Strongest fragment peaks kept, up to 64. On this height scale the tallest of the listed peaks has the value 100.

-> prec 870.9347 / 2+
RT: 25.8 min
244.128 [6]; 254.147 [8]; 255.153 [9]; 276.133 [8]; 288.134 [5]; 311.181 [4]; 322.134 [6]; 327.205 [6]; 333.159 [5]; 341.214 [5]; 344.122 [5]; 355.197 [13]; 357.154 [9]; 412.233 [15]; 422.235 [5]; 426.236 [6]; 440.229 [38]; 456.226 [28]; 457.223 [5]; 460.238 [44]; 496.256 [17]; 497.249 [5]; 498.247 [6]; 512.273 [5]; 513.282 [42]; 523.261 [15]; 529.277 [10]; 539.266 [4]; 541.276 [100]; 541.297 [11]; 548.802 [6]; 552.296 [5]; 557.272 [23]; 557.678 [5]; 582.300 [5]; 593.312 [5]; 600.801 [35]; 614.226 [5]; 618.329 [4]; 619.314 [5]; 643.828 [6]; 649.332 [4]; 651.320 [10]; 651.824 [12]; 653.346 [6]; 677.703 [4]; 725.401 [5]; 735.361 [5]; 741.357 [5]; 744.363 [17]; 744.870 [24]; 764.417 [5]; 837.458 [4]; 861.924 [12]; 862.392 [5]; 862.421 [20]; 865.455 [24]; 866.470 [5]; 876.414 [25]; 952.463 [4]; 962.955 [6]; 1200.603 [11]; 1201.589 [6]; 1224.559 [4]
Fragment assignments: 460.238: y4 | 876.414: y8 | 1200.603: y11 | 600.801: y11++ | 651.320: y12++ | 744.363: y13++ | 254.147: b3 | 440.229: b4 | 541.276: b5 | 865.455: b8 | 735.361: y13-H2O++ | 523.261: b5-H2O | 412.233: a4 | 513.282: a5 | 837.458: a8 | 861.924: p-H2O++ | 862.421: p-NH3++ | 288.134: int WT | 426.236: int TPVQ | 651.824: y12++ isotope | 744.870: y13++ isotope
Candidate sequences:
1. GPVWTPVQPATM(+15.99)PSEK | strong
Calculated monoisotopic mass: 1739.8553 Da; Precursor error: -0.2 ppm; Share of listed intensity explained: 61%; Bonds covered: 5 of 15; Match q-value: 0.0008; From protein: NADPH-dependent aldehyde reductase 1, chloroplastic-like (LOC101505375, A0A1S2YP40); Species: Cicer arietinum; Termini: one end was not made by the enzyme; Order not shown by the fragments: G1-V3, P6-Q8, P9-M12, P13-K16

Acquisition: Spectra from timsTOF Pro.